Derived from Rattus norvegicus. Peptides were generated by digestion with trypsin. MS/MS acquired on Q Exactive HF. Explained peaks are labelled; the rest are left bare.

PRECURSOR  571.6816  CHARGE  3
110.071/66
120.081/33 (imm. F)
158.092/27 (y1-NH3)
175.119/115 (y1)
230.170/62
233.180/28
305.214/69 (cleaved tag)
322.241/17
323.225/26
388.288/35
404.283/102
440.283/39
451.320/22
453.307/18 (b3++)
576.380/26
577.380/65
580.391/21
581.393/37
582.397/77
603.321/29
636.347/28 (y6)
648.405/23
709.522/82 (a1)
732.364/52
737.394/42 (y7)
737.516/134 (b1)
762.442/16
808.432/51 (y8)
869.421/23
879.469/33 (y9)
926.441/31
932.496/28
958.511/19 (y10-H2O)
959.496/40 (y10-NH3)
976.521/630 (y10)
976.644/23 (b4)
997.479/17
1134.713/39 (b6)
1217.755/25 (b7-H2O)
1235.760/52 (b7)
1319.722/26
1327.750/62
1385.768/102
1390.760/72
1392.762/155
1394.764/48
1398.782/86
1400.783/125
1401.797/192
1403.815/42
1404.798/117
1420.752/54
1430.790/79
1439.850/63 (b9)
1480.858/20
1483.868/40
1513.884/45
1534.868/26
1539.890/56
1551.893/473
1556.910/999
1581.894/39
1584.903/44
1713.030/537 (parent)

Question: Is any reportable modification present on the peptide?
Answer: Yes. On the peptide: a TMTpro tag on the N-terminus and a TMTpro tag on K1.

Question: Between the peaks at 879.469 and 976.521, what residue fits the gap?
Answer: Between the peaks lies a gap of 97.052, matching proline (P), for which the residue mass is 97.053.

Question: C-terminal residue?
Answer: Residue: arginine (R).

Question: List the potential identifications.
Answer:
  [TMTpro]-K[TMTpro]PAATGTFGVR (prob. 0.99)

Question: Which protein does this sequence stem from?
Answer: Rho GTPase-activating protein 21 (Arhgap21, A0A8I6GDA1), residues 1170 to 1180; it is shared, with other genes numbering 1.

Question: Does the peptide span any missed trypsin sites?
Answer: None.

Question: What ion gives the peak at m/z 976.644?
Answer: m/z: 976.644 | Ion: b4 | Description: the first 4 residues (KPAA), charge 1+